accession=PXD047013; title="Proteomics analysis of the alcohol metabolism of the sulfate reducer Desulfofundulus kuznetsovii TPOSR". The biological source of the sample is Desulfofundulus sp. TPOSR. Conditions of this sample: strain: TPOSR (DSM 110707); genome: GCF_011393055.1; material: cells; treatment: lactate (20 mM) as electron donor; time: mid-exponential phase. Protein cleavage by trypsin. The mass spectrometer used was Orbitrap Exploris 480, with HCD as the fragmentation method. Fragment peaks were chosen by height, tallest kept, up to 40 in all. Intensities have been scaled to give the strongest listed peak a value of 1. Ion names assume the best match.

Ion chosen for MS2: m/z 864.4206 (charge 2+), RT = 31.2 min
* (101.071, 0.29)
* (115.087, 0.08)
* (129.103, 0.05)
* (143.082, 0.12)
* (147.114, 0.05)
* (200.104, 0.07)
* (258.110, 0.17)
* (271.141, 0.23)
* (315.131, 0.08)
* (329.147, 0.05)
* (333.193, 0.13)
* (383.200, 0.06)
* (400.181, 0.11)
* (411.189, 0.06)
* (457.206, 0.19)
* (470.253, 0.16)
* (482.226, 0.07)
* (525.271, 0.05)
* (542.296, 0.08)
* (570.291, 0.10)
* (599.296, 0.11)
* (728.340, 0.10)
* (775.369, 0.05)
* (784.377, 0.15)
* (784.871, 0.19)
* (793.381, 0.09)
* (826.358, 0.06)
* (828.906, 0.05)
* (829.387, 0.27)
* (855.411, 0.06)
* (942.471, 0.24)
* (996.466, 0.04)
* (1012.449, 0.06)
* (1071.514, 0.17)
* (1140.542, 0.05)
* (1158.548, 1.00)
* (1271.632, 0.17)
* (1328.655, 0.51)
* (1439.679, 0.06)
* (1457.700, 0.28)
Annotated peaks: 101.071: immonium Q, 115.087: a2, 129.103: y1-H2O, 143.082: b2, 147.114: y1, 200.104: internal AQ, 258.110: internal QE, 271.141: b3, 315.131: internal QEG, 329.147: internal AQE, 333.193: y2, 400.181: b4, 457.206: b5, 470.253: y3, 542.296: a6, 570.291: b6, 599.296: y4, 728.340: y5, 784.377: y13-H2O^2+, 784.871: y13-NH3^2+, 793.381: y13^2+, 828.906: y14^2+, 829.387: y6, 855.411: parent-H2O^2+, 942.471: y7, 1071.514: y8, 1140.542: y9-H2O, 1158.548: y9, 1271.632: y10, 1328.655: y11, 1439.679: y12-H2O, 1457.700: y12
Interpretation: AAQEGISELTEEHWK
Match confidence: secure
Close rivals: none close
Mods: none | Mass error: +6.0 ppm | Intensity explained: 92% | Bond coverage: 14 of 14 | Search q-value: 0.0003 | From protein: tRNA 2-thiouridine synthesizing protein E (SAMN02745219_00880, A0A1M6DA88) | Location: 34-48 | Termini: one end was not made by the enzyme